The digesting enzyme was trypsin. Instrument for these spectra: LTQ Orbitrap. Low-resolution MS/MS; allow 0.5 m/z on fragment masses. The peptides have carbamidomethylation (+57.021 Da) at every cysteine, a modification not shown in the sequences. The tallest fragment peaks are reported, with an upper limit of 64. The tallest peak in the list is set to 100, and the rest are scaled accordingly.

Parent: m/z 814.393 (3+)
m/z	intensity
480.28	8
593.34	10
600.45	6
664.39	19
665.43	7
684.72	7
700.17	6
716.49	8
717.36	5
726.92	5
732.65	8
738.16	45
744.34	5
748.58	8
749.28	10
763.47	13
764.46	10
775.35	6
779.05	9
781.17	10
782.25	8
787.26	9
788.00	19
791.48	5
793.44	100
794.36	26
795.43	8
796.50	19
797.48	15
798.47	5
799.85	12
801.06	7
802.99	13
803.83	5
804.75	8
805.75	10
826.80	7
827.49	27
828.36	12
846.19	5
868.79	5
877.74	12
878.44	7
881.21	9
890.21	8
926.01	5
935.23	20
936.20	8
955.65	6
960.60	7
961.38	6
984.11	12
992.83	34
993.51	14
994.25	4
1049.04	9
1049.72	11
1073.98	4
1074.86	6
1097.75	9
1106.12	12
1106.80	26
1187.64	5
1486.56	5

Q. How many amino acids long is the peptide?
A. It contains 21 residues.

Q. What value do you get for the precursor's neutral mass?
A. Multiplying (m/z − 1.00728) by 3 gives a neutral mass of 2440.157 Da.

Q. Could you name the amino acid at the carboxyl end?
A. Arginine, symbol R.

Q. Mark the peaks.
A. 480.28: y(4) | 593.34: y(5) +I | 664.39: y(6) +A | 827.49: y(7) +Y | 955.65: y(8) +K | 684.72: y(12)++ | 748.58: y(13)++ +K | 877.74: y(15)++ +EE | 935.23: y(16)++ +D | 992.83: y(17)++ +D | 1049.04: y(18)++ +L | 1106.12: y(19)++ +N | 738.16: y(19)+++ | 1187.64: b(10) | 1486.56: b(13) +NNA | 926.01: y(16)-H2O++ | 665.43: y(6) isotope | 828.36: y(7) isotope

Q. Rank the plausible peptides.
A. TENLDDEEKLNNAKYAISM(+15.99)AR
Confidence: secure, 99%